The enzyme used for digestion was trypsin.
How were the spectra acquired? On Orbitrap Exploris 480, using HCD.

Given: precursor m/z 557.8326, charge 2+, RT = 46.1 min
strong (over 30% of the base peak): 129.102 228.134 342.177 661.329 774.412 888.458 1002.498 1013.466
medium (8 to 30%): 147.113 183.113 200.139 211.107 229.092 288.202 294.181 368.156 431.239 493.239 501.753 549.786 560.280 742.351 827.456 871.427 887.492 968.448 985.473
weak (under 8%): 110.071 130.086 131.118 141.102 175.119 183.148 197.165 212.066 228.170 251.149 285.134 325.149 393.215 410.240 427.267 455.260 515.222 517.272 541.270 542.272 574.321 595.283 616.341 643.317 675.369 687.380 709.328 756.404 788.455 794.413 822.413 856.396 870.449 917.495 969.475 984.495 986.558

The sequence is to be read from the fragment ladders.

The precursor's neutral mass is 1113.651 Da, given m/z 557.8326 and charge 2+.

y series | from C-terminus | start H2O + H+ (19.018):
y1 175.119: +156.101 = R
y2 288.202: +113.083 = L/I
y 517.272: +229.070 = a gap (could be D + N, in either order)
y 616.341: +99.069 = V
y 687.380: +71.039 = A
y 774.412: +87.032 = S
y 887.492: +113.080 = L/I
y 986.558: +99.066 = V
The last y ion falls 128.10 short of MH+, which corresponds to K

b series | from N-terminus | start H+ (1.007):
b2 228.170: +227.163 = a gap (could be K + V, in either order)
b 827.456: +599.286 = an open gap
From: last b ion; to: whole peptide (MH+ - H2O); difference: 269.19 = a gap (could be L/I + R, in either order)

Reading, N- to C-terminus: KVLSAV(229.070 Da)LR (unresolved stretches are given as masses). Mass does not tell L from I, so L stands for either.

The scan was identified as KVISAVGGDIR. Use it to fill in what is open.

Gap 229.070 -> GGD (229.070)
Its calculated mass is 1113.651 Da, and the precursor gives 1113.651.

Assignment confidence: 0.99
Annotation: [(175.119, "y1+"), (228.170, "b2+"), (288.202, "y2+"), (517.272, "y5+"), (616.341, "y6+"), (687.380, "y7+"), (756.404, "y8-H2O+"), (774.412, "y8+"), (827.456, "b9+"), (887.492, "y9+"), (986.558, "y10+")]
Another precursor seems to contribute: INNLTEHFK (2+), giving y1+ 147.113, b2+ 228.134, y2+ 294.181, b3+ 342.177, y3+ 431.239, b4+ 455.260, y4+ 560.280, y5+ 661.329, b7+ 822.413, y7+ 888.458, b8+ 969.475, y8+ 1002.498